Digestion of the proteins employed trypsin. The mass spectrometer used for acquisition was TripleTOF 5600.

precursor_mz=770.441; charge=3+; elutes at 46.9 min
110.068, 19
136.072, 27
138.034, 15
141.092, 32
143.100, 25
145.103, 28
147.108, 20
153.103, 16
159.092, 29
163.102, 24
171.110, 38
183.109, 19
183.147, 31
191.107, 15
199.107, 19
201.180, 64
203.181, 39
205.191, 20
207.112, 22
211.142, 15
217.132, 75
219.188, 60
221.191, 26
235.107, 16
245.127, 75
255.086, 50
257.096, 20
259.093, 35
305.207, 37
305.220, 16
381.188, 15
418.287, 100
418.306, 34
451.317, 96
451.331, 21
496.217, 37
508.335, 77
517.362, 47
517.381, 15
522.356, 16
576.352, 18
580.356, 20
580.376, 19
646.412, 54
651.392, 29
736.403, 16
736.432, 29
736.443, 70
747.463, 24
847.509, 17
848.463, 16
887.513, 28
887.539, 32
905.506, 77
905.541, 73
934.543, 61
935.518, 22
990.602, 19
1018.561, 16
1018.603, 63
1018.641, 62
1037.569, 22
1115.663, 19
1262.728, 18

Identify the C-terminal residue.
Lysine, K.

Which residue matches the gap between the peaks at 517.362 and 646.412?
The step is 129.050; glutamate (E) has residue mass 129.043 and matches it.

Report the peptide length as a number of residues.
The peptide has 16 residues.

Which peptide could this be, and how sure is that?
{"(+304.21)-LVETTGIPFLPTPMGK(+304.21)": "99%"}

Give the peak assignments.
451.317: y1
508.335: y2
517.362: b2
646.412: b3
736.432: y4
747.463: b4
887.513: b6-18
905.541: b6
934.543: y6
1018.603: b7
1115.663: b8
1262.728: b9

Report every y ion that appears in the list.
y1, y2, y4 and y6.